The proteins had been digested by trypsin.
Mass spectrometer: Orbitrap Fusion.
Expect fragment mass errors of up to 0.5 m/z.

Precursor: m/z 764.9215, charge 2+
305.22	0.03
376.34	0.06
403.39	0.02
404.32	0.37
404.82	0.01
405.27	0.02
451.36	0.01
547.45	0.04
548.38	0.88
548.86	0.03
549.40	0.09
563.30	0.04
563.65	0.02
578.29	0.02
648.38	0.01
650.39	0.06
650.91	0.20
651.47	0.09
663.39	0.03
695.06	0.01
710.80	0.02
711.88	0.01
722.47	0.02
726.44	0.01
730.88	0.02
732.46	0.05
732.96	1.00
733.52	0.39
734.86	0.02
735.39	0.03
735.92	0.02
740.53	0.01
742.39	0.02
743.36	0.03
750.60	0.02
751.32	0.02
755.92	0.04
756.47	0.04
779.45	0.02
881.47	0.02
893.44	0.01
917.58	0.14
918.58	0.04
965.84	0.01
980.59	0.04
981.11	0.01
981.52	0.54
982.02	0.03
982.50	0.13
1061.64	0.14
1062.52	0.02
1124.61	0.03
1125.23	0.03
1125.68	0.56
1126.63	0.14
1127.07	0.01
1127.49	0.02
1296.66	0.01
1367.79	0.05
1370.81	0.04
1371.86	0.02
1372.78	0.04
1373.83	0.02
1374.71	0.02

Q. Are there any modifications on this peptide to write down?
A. Affirmative: a TMTpro tag on the N-terminus, oxidation on M3 and a TMTpro tag on K8.

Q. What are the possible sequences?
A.
- (+304.21)-VPM(+15.99)MSDPK(+304.21) (very strong)

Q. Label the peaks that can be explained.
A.
- y1, 451.36
- y2, 548.38
- y3, 663.39
- y4, 750.60
- y7, 1125.68
- y7++, 563.30
- b1, 404.32
- b4, 779.45
- b6, 981.52
- y4-H2O, 732.46
- y4-NH3, 733.52
- a1, 376.34
- prec-H2O++, 755.92
- y7 isotope, 1126.63